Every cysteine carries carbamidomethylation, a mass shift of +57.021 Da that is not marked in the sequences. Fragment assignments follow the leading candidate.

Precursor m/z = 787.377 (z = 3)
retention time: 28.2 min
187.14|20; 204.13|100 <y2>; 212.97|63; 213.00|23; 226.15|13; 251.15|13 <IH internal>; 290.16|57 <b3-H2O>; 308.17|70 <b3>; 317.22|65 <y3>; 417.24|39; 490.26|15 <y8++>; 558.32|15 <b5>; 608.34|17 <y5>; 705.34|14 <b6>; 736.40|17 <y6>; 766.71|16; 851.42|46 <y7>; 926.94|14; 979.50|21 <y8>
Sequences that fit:
1. GIHHLM[+15.9949]NSVNM[+15.9949]DKDQYQLGK - 90%
Matched intensity: 71%; Bond coverage: 9 of 19; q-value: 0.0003; From protein: Uncharacterized protein (DPMN_114026, A0A9D4KJ51); Protein positions: 630-649; Precursor neutral mass: 2359.109 Da

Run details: Biological source: Dreissena polymorpha. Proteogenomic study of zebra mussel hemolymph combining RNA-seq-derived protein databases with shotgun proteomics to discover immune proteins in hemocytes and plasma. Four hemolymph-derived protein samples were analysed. The protease used was trypsin. The instrument used was Q Exactive.